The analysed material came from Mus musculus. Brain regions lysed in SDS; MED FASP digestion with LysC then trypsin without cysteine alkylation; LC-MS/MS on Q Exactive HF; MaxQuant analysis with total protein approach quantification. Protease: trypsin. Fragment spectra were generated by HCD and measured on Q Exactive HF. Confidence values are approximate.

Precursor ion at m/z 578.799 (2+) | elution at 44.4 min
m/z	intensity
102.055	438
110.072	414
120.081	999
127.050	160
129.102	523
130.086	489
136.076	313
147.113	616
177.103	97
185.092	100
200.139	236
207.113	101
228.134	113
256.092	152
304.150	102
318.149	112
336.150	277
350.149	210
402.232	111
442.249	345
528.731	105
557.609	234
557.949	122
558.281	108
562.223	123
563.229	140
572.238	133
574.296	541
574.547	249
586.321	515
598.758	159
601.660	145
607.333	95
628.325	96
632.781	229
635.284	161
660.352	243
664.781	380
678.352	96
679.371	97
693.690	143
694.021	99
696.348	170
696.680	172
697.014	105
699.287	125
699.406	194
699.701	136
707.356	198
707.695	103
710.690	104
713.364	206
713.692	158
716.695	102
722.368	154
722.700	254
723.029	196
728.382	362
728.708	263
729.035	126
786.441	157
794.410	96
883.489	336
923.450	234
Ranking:
* GSEPSLPSPASK 0.99
Modifications: none
Bonds covered: 7 of 11
From protein: [F-actin]-monooxygenase MICAL3 (Mical3, Q8CJ19)
Precursor neutral mass: 1155.583 Da
Stretches of unproven order: G1-E3, P7-S8, P9-A10
Peak annotations: 147.113 y1; 402.232 y4; 586.321 y6; 699.406 y7; 786.441 y8; 883.489 y9; 442.249 y9 2+; 923.450 b10; 129.102 y1-H2O; 130.086 y1-NH3; 127.050 b2-H2O; 256.092 b3-H2O; 102.055 imm E